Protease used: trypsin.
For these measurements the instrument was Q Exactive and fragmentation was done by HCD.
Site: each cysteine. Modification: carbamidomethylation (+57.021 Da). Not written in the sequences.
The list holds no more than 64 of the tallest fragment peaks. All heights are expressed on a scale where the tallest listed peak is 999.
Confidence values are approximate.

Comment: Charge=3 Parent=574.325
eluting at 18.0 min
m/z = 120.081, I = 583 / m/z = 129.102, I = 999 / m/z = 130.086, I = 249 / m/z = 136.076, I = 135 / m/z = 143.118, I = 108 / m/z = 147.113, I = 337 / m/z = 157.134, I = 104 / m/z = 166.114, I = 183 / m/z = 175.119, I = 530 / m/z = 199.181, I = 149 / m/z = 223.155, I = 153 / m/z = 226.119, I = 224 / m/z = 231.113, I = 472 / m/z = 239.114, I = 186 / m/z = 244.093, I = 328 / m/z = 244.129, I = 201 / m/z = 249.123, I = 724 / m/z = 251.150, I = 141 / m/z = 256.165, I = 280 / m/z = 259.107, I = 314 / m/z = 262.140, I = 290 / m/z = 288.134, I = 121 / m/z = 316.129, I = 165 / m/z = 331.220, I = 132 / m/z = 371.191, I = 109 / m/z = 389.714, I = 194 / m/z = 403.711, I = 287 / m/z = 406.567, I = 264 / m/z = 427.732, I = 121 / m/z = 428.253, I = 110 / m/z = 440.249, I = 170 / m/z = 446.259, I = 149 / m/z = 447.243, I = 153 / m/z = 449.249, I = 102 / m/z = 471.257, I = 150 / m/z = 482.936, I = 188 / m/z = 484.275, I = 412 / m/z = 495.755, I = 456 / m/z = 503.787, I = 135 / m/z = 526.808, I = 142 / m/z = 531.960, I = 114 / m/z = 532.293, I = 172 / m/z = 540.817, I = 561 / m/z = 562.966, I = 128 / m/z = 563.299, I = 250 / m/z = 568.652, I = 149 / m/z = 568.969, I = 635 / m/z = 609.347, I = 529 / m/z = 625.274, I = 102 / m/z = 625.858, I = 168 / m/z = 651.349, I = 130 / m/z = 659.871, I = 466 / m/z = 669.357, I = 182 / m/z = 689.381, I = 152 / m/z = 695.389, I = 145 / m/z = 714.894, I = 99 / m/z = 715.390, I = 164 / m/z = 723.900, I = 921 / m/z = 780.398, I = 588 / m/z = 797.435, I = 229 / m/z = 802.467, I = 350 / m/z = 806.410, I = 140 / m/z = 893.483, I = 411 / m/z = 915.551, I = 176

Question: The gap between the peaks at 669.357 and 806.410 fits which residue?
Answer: The two peaks differ by 137.053; this matches histidine (H), residue mass 137.059.

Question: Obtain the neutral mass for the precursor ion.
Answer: Multiplying (m/z − 1.00728) by 3 gives a neutral mass of 1719.953 Da.

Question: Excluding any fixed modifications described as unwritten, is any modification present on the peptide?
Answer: No modification to report.

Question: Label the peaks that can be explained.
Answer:
m/z 129.102: y1-H2O
m/z 130.086: y1-NH3
m/z 147.113: y1
m/z 226.119: b2-H2O
m/z 244.129: b2
m/z 262.140: y2
m/z 403.711: b7 2+
m/z 428.253: y4-H2O
m/z 446.259: y4
m/z 449.249: internal PTHI
m/z 471.257: b4
m/z 526.808: y9 2+
m/z 568.652: p-NH3 3+
m/z 625.858: y11 2+
m/z 651.349: b6-H2O
m/z 669.357: b6
m/z 689.381: y6
m/z 802.467: y7
m/z 806.410: b7
m/z 915.551: y8

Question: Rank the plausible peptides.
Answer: KDQVPTHIIDKAIDK [99%]

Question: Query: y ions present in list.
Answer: y1, y2, y4, y6, y7, y8, y9 and y11.

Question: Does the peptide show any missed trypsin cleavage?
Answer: The missed-cleavage count is 2, with no cut after K1 and K11.

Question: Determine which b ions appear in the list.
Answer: b2, b4, b6 and b7.

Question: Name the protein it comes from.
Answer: Probable transcriptional regulatory protein VSAL_II0141 (VSAL_II0141, B6EQC3), residues 56 to 70.